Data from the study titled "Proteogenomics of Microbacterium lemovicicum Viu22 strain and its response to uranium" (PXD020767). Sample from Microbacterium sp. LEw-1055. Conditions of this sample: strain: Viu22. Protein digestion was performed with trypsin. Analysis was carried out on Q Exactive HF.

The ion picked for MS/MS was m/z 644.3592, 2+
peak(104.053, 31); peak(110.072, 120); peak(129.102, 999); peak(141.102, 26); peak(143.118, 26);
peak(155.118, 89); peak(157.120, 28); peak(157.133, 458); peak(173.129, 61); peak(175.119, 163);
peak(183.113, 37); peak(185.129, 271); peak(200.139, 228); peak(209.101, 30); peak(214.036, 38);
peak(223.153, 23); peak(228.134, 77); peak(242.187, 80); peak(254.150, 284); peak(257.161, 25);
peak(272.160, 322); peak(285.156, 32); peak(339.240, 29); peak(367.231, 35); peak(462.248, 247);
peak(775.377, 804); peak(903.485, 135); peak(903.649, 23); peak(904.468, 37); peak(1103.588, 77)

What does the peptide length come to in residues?
Length: 12 residues.

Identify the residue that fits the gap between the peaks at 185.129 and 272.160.
The gap equals 87.031 and corresponds to serine (S), which has a residue mass of 87.032.

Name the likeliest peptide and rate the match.
  AISLKPTDGMVR | 0.99

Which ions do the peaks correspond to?
imm M	104.053
a2	157.133
y1	175.119
b2	185.129
internal LK	242.187
b3-H2O	254.150
y2-NH3	257.161
b3	272.160
internal LKP	339.240
b4-H2O	367.231
y4	462.248
y7	775.377
y10	1103.588

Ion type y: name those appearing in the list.
y1, y4, y7 and y10.

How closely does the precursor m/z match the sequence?
Since the calculated m/z is 644.3581, the error works out to +1.7 ppm.

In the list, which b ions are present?
b2 and b3.